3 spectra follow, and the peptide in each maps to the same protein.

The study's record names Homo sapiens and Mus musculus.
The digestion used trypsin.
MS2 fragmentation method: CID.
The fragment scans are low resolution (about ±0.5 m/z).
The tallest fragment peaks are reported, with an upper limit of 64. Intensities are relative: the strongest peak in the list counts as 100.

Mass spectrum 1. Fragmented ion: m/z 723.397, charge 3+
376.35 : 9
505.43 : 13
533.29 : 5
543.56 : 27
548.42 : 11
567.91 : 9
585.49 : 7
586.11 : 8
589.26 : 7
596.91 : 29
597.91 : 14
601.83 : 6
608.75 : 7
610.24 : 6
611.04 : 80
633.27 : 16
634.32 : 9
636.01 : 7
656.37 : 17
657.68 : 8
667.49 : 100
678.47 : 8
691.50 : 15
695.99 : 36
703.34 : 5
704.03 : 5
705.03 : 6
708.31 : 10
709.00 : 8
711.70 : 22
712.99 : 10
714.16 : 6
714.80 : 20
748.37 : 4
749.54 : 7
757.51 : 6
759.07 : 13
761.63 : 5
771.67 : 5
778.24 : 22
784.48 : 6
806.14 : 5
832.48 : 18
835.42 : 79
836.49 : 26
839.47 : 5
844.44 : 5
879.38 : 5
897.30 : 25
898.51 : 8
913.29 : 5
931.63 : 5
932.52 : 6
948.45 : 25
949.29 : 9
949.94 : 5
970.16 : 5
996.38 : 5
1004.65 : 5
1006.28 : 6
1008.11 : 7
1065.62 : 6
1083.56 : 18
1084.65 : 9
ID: [TMT6plex]-LLEAPGSWHLGSGEEK[TMT6plex] (confident, 99%)
Ions assigned: 376.35 (y1), 505.43 (y2), 691.50 (y4), 778.24 (y5), 835.42 (y6), 948.45 (y7), 543.56 (y8 2+), 708.31 (y11 2+), 585.49 (b3), 656.37 (b4), 1083.56 (b8), 611.04 (b9 2+), 667.49 (b10 2+), 695.99 (b11 2+), 832.48 (b14 2+), 759.07 (b13-H2O 2+), 897.30 (b15 2+ or b7), 836.49 (y6 13C), 949.29 (y7 13C), 1084.65 (b8 13C)

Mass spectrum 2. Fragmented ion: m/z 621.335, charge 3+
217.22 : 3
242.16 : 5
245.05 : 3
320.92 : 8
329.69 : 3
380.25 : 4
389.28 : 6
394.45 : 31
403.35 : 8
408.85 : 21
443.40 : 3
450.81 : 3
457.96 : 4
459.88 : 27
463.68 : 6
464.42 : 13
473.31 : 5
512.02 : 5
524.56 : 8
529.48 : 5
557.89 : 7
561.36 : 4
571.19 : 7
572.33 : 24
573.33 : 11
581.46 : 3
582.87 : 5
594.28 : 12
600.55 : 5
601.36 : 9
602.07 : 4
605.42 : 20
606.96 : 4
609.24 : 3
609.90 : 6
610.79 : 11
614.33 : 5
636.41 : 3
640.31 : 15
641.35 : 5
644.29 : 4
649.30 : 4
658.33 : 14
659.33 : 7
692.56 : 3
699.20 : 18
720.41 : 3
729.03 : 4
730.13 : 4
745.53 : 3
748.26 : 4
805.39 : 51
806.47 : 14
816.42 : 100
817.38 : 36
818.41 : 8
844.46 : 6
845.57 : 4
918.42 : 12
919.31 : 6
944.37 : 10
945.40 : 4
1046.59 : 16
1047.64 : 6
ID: [TMT6plex]-NVQSFLQPFPYHR (confident, 99%)
Ions assigned: 816.42 (y6), 408.85 (y6 2+), 944.37 (y7), 529.48 (y8 2+), 443.40 (b2), 571.19 (b3), 658.33 (b4), 805.39 (b5), 403.35 (b5 2+), 918.42 (b6), 459.88 (b6 2+), 1046.59 (b7), 844.46 (b12 2+), 640.31 (b4-H2O), 572.33 (y4 or b8 2+), 659.33 (b4 13C), 806.47 (b5 13C), 817.38 (y6 13C), 919.31 (b6 13C), 945.40 (y7 13C), 1047.64 (b7 13C)

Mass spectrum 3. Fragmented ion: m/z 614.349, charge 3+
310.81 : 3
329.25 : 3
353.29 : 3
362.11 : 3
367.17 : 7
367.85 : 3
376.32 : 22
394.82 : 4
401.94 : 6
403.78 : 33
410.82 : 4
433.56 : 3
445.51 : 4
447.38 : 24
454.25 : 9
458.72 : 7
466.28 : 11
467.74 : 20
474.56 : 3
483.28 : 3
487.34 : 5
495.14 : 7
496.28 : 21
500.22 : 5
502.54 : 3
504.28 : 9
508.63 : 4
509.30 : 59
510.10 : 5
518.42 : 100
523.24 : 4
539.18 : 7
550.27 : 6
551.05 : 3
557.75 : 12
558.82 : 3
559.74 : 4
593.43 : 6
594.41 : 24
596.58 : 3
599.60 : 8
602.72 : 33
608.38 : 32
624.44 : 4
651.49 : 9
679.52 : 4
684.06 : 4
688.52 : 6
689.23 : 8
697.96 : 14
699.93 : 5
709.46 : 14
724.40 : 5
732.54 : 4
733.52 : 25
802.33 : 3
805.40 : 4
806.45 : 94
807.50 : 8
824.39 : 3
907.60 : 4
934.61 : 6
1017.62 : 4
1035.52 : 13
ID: [TMT6plex]-VHGPLSNTPDFAK[TMT6plex] (confident, 99%)
Ions assigned: 376.32 (y1), 447.38 (y2), 594.41 (y3), 709.46 (y4), 806.45 (y5), 403.78 (y5 2+), 907.60 (y6), 454.25 (y6 2+), 688.52 (y11 2+), 329.25 (b1), 466.28 (b2), 410.82 (b6 2+), 934.61 (b7), 467.74 (b7 2+), 1035.52 (b8), 518.42 (b8 2+), 624.44 (b10 2+), 697.96 (b11 2+), 1017.62 (b8-H2O), 509.30 (b8-H2O 2+), 557.75 (b9-H2O 2+), 733.52 (b5 or b12 2+), 608.38 (prec-H2O 3+), 807.50 (y5 13C)

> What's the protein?
Kell blood group glycoprotein homolog (Kel, Q9EQF2, Mus musculus).

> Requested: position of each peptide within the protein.
LLEAPGSWHLGSGEEK (113-128), NVQSFLQPFPYHR (500-512), VHGPLSNTPDFAK (682-694).

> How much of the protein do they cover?
Coverage 6% (42/713 residues).